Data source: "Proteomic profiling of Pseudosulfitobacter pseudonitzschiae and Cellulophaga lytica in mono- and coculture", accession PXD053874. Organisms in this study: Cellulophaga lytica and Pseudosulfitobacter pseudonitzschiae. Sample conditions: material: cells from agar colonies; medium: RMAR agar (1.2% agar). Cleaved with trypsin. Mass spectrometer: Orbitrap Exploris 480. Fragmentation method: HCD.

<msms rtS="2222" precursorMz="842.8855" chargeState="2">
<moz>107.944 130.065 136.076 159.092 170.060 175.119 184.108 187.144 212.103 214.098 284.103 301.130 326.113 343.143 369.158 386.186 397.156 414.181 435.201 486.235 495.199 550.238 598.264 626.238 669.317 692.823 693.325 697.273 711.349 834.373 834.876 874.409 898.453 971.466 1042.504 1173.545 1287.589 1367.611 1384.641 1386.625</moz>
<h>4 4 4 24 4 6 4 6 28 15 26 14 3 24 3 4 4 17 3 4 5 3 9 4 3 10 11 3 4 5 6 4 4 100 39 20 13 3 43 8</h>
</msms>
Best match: WNPNMAPYIYMER
P(correct): 99%
Molecular formula: C77H109N19O20S2
Calculated monoisotopic mass: 1683.7538 Da
Precursor error: +1.6 ppm
Explained intensity: 87%
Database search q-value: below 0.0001
Protein: Small ribosomal subunit protein uS2 (rpsB, F0RC28)
Position in protein: 24-36
Ion assignments: 136.076 is Imm-Y; 159.092 is Imm-W; 175.119 is y1; 184.108 is NP-CO internal; 212.103 is NP internal; 284.103 is b2-NH3; 301.130 is b2; 343.143 is PNM internal; 414.181 is PNMA internal; 435.201 is y3; 486.235 is y7++; 495.199 is b4-NH3; 598.264 is y4; 626.238 is b5-NH3; 692.823 is y11++; 693.325 is y11++ isotope; 697.273 is b6-NH3; 711.349 is y5; 834.373 is precursor-NH3++; 834.876 is precursor-NH3++ isotope; 874.409 is y6; 971.466 is y7; 1042.504 is y8; 1173.545 is y9; 1287.589 is y10; 1367.611 is y11-NH3; 1384.641 is y11